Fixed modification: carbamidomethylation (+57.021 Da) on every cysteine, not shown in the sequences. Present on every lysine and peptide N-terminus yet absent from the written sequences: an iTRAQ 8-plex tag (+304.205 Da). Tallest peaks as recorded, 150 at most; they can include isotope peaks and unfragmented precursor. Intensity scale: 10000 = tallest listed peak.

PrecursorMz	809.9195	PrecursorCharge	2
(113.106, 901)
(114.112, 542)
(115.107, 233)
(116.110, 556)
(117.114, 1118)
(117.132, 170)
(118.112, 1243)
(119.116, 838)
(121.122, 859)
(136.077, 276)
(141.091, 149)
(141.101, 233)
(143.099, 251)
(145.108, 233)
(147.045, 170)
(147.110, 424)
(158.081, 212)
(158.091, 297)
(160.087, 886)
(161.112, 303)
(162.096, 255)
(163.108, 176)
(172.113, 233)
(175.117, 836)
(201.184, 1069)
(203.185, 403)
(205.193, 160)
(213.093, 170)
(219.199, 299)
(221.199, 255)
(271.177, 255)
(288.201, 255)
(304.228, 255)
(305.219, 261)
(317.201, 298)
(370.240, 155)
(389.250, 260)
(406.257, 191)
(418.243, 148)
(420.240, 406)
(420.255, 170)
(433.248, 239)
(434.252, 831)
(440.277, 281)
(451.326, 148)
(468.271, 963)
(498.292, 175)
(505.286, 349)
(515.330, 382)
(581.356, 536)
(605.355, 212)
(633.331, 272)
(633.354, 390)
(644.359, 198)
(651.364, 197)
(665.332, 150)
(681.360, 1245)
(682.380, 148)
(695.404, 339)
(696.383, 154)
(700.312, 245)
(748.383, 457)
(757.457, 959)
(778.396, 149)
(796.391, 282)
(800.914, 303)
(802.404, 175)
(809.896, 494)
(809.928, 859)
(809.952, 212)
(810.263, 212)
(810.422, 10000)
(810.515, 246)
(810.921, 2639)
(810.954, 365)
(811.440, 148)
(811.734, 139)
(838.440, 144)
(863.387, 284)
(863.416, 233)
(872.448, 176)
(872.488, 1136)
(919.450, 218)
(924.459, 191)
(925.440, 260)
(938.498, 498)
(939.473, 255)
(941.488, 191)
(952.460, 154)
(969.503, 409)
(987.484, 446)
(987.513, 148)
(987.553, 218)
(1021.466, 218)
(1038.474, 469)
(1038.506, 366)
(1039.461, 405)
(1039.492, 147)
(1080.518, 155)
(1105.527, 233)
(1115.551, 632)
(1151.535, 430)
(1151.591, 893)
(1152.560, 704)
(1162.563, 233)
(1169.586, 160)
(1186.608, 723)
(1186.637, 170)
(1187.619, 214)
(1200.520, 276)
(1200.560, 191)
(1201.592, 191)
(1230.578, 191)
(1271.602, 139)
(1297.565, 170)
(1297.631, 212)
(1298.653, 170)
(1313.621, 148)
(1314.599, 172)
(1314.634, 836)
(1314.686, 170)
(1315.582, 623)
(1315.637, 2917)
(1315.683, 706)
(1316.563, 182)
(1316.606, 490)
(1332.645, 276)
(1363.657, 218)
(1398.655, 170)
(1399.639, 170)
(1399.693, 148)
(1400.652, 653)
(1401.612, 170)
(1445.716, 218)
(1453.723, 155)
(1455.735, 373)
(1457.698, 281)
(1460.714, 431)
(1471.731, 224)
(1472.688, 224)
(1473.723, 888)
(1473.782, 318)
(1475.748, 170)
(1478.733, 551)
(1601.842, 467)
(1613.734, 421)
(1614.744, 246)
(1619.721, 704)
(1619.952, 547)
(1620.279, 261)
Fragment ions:
175.117 → y1 +R
288.201 → y2 +L
389.250 → y3 +T
681.360 → y5 +YE
796.391 → y6 +D
924.459 → y7 +Q
1038.474 → y8 +N
1151.591 → y9 +L
468.271 → b1 +Y
581.356 → b2 +L
695.404 → b3 +N
938.498 → b5 +QD
1230.578 → b7 +YE
158.091 → y1-NH3
271.177 → y2-NH3
1021.466 → y8-NH3
1313.621 → b8-H2O
1314.599 → b8-NH3
440.277 → a1
800.914 → parent-H2O^2
136.077 → Imm-Y
113.106 → reporter
114.112 → reporter
115.107 → reporter
116.110 → reporter
117.114 → reporter
118.112 → reporter
119.116 → reporter
121.122 → reporter
Proposed sequence: YLNQDYETLR
Reliability: almost certain
Chemical formula: C65[13C]7H111N18[15N]O23
Monoisotopic mass: 1617.8305 Da
Explained intensity: 22%
Cleavages seen: 8 of 9
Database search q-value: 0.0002
Protein match: Calpain-2 catalytic subunit (Capn2, O08529)
Position in protein: 27-36
Precursor neutral mass: 1617.824 Da

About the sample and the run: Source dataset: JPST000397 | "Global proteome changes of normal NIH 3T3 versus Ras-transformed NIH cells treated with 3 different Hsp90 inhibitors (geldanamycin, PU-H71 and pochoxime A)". Sample: Mus musculus. The sample: material: cultured fibroblast cells; time: 24 h treatment; medium: DMEM with 10% fetal bovine serum; mixed in run: normal NIH-3T3 and Ras-transformed NIH-3T3 cells treated with vehicle (DMSO), geldanamycin, PU-H71 or pochoxime A. Proteins were proteolysed with trypsin. The instrument used was TripleTOF 5600.